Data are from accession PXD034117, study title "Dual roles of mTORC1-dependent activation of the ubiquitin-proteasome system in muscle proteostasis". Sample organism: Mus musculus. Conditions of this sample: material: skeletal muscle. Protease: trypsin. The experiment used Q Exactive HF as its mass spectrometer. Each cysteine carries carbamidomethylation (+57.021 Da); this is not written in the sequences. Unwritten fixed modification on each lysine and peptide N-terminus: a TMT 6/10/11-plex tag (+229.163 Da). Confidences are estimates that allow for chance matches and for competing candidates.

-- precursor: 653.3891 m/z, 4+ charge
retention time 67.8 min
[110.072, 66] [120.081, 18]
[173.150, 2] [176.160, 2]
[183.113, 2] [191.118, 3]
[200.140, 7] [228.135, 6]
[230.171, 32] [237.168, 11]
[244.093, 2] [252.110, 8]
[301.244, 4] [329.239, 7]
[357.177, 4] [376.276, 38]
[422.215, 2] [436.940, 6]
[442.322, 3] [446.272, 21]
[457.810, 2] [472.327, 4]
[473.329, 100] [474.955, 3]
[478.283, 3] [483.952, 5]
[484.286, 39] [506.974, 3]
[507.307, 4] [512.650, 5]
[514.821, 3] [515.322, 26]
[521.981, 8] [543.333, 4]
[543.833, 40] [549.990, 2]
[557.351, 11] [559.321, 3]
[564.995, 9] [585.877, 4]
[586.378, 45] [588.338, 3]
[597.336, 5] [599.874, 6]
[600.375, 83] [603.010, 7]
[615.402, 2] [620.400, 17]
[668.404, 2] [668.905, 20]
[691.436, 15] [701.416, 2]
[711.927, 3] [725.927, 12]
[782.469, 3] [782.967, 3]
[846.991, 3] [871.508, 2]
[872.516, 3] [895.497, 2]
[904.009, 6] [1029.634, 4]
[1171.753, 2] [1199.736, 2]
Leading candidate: VIDKDGIHNLENIAFPK
ID confidence: near certain, 99%
Mods: only the fixed ones; Molecular formula: C111[13C]12H199N26[15N]3O32; Explained intensity: 89%; Cleavages seen: 16 of 16; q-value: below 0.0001; Residues the ladder does not order: none
Peak assignments: 376.276 is y1 +K, 473.329 is y2 +P, 237.168 is y2++, 620.400 is y3 +F, 691.436 is y4 +A, 329.239 is b1 +V, 442.322 is b2 +I, 557.351 is b3 +D, 457.810 is b4++ +K, 1029.634 is b5 +D, 515.322 is b5++, 543.833 is b6++ +G, 1199.736 is b7 +I, 600.375 is b7++, 668.905 is b8++ +H, 446.272 is b8+++, 725.927 is b9++ +N, 484.286 is b9+++, 782.469 is b10++ +L, 521.981 is b10+++, 846.991 is b11++ +E, 564.995 is b11+++, 904.009 is b12++ +N, 603.010 is b12+++, 895.497 is b12-NH3++, 301.244 is a1, 1171.753 is a7, 200.140 is int NL-CO, 228.135 is int NL, 244.093 is int EN, 252.110 is int HN, 357.177 is int NLE, 422.215 is int GIHN, 586.378 is int IDK, 110.072 is imm. H, 120.081 is imm. F, 230.171 is cleaved tag, 782.967 is b10++ M+1